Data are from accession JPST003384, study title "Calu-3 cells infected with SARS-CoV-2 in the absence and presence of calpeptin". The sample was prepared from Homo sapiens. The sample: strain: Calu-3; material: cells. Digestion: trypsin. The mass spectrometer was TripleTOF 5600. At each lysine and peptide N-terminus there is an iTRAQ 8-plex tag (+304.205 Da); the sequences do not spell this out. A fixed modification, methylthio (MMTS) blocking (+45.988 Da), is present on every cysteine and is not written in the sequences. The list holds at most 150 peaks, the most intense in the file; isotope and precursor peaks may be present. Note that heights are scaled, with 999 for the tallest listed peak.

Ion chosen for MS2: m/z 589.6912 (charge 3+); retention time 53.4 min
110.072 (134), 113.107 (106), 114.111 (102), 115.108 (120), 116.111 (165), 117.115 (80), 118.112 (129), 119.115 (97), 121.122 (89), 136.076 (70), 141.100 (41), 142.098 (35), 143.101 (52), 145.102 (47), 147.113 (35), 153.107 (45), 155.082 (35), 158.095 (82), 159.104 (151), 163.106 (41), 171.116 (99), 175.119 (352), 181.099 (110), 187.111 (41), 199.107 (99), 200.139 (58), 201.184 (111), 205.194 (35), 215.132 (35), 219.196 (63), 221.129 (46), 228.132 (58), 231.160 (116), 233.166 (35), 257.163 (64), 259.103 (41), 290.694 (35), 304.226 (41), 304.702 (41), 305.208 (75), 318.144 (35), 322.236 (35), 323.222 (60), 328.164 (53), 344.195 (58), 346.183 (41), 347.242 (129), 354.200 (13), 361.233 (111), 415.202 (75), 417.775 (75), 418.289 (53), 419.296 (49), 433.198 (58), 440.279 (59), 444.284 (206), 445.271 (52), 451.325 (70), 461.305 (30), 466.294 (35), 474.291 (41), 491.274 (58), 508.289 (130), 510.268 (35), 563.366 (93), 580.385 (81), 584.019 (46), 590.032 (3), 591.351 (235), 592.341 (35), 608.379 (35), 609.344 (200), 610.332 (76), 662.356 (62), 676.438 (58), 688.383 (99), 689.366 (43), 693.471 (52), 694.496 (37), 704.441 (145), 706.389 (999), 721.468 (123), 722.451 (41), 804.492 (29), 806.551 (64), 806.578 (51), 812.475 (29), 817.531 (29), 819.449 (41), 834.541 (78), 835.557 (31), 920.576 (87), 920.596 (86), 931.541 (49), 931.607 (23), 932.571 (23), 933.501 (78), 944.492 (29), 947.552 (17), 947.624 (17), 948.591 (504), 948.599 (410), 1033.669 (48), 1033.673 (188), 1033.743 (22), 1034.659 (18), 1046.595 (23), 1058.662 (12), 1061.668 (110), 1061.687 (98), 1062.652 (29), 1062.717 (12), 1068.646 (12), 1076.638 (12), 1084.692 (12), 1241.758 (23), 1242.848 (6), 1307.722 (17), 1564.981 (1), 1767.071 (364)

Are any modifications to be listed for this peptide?
No, there is none to report.

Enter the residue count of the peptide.
Length: 12 residues.

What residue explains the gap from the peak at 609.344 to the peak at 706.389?
The gap comes to 97.045. The residue that fits is proline (P), residue mass 97.053.

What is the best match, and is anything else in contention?
1. RFILNLPTFSVR - firm

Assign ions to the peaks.
mz,ion
175.119,y1 +R
508.289,y4 +FSV
609.344,y5 +T
706.389,y6 +P
933.501,y8 +NL
1046.595,y9 +L
461.305,b1 +R
231.160,b1++
608.379,b2 +F
721.468,b3 +I
361.233,b3++
834.541,b4 +L
417.775,b4++
948.591,b5 +N
1061.687,b6 +L
158.095,y1-NH3
257.163,y2-NH3
344.195,y3-NH3
688.383,y6-H2O
689.366,y6-NH3
591.351,b2-NH3
704.441,b3-NH3
817.531,b4-NH3
466.294,b5-NH3++
1241.758,b8-H2O
580.385,a2
693.471,a3
806.551,a4
920.596,a5
1033.673,a6
584.019,p-NH3+++
199.107,internal PT
200.139,internal LN-CO
228.132,internal LN
113.107,reporter ion
114.111,reporter ion
115.108,reporter ion
116.111,reporter ion
117.115,reporter ion
118.112,reporter ion
119.115,reporter ion
121.122,reporter ion